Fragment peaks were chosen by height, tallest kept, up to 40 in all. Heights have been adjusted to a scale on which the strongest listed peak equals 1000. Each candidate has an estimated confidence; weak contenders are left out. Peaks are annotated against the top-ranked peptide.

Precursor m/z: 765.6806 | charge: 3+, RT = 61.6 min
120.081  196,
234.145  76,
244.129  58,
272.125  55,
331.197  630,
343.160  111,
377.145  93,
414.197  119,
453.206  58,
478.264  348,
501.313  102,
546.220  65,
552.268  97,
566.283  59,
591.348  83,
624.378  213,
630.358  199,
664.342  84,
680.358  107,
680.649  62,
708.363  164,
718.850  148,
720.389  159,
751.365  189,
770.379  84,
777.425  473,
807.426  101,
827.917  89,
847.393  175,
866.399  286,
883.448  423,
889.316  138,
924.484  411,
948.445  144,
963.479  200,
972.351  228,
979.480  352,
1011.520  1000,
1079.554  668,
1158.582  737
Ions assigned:
y4: 501.31
y5 +E: 630.36
y6 +F: 777.43
y7 +F: 924.48
y8 +S: 1011.52
y9 +F: 1158.58
y17^2+: 948.45
b9: 889.32
b10-H2O: 972.35
imm. F: 120.08
Best match: FHDGC(+57.02)GSGATFFSFFEQVVR
Confidence: high, 90%
Competing matches: none close
PTMs: carbamidomethylation on C5 | Elemental formula: C105H143N27O30S | Backbone bonds with an ion: 8 of 19 | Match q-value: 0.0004 | Protein: Importin N-terminal domain-containing protein (PPAR00522_LOCUS12286, A0A7S0V0E3) | Residues: 504-523 | Precursor neutral mass: 2294.020 Da | Residues whose order the peaks leave open: F1-D3, G4-A9, T10-F11, Q17-R20

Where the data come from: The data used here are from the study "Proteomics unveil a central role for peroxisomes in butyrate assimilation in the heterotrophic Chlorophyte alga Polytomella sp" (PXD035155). The specimen is from Polytomella sp. SAG 198.80. Experimental condition: strain: SAG 198.80; material: cells; medium: HAP medium with acetate (1 gC/L); time: exponential growth phase. Digested with trypsin. Source instrument: Q Exactive HF.